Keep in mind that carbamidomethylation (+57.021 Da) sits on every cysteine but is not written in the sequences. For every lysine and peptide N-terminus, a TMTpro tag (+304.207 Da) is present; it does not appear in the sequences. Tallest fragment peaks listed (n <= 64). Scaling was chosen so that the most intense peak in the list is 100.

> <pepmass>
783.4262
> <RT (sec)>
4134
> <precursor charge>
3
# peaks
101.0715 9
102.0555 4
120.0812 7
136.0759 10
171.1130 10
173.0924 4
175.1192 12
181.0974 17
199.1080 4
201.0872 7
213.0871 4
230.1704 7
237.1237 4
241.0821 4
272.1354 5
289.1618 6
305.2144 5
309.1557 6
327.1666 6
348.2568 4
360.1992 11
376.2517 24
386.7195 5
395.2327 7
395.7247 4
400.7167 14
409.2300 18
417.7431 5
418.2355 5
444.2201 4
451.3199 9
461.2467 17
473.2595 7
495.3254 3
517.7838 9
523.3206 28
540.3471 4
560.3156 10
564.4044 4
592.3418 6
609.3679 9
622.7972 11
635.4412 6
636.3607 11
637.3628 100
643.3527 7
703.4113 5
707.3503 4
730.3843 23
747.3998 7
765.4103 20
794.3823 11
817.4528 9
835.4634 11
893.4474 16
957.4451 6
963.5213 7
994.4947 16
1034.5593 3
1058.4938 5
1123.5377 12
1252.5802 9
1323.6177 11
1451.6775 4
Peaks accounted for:
- 101.07: imm. Q
- 102.06: imm. E
- 305.21: intact tag
- 451.32: y1
- 564.40: y2
- 622.80: b8++
- 635.44: y3
Match: VHGWETDDVEQIAIK (90%)
Mods: only the fixed ones
Formula: C93[13C]14H168N22[15N]4O32
Explained intensity: 7%
Backbone bonds with an ion: 4 of 14
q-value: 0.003
Observed mass: 2347.257 Da
Residues the ladder does not order: V1-D8, V9-I12
Likely interfering peptide: AFNPTQAEETYSM(ox)VTANR (3+), giving y1 175.12, y2 289.16, y3 360.20, y4 461.25, b2 523.32, y5 560.32, b3 637.36, y6 707.35, y7 794.38, b5 835.46, y8 957.45, b6 963.52, b7 1034.56, y9 1058.49

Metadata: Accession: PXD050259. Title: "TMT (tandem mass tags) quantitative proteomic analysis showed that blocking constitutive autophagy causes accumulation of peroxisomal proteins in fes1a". Organism: Arabidopsis thaliana. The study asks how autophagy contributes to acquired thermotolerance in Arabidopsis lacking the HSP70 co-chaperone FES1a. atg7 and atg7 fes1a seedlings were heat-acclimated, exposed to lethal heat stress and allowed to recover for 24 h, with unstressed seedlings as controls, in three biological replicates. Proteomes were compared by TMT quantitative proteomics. Experimental condition: material: seedlings; medium: MS solid medium. enzyme=trypsin. Data were collected with HCD fragmentation on Q Exactive HF.